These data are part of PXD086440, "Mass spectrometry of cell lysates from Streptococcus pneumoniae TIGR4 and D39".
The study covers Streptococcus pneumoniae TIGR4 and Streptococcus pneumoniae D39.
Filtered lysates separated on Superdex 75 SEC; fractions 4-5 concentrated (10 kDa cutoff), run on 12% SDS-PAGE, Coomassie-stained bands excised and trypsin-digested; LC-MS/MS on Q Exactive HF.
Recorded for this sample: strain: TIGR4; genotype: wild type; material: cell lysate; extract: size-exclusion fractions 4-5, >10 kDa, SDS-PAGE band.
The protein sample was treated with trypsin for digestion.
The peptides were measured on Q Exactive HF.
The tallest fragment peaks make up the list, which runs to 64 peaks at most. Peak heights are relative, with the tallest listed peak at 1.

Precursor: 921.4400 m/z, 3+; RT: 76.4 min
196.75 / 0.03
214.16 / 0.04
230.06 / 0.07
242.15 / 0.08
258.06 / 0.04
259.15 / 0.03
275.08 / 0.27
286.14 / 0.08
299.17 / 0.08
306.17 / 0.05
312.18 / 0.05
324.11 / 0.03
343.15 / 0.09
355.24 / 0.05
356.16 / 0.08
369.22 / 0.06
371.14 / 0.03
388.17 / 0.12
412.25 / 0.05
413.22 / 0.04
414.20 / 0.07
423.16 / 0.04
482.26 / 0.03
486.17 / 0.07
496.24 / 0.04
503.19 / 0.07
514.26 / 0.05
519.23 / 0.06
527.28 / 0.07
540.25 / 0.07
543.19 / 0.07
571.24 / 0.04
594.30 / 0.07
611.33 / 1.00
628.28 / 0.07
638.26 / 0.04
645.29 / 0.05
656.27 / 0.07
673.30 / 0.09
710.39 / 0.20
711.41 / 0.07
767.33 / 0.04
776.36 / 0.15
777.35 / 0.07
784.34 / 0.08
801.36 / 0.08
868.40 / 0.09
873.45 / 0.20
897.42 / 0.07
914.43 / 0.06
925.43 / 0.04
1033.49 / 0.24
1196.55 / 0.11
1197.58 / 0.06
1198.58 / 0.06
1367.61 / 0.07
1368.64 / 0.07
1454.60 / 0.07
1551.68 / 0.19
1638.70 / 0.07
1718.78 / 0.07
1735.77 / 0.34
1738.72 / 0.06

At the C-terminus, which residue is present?
That is arginine (R).

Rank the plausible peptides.
C(+57.02)NLDGLQILPSPSGNYC(+57.02)YVPTTHR [near certain]

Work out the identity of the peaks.
611.33 → y5
1735.77 → y15
275.08 → b2
1033.49 → y8
873.45 → y7
710.39 → y6
1551.68 → y13
776.36 → y13^2
388.17 → b3
1196.55 → y9
868.40 → y15^2
673.30 → b6
356.16 → PSGN internal
286.14 → LDG internal
299.17 → GLQ internal
801.36 → b7
784.34 → b7-NH3
503.19 → b4
656.27 → b6-NH3
1367.61 → y11
897.42 → b8-NH3
486.17 → b4-NH3
543.19 → b5-NH3
594.30 → y5-NH3
1718.78 → y15-NH3
914.43 → b8
312.18 → y2
355.24 → LQI internal
306.17 → y5^2
412.25 → GLQI internal
258.06 → b2-NH3
413.22 → y3
371.14 → b3-NH3

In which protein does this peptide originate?
Capsular polysaccharide biosynthesis protein Cps4K (cps4K, A0A0H2UNG2, Streptococcus pneumoniae), residues 209 to 232.

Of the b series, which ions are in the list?
b2, b3, b4, b6, b7 and b8.

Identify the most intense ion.
Ion: y5. m/z: 611.33. Corresponds to the last 5 residues (PTTHR), charge 1+.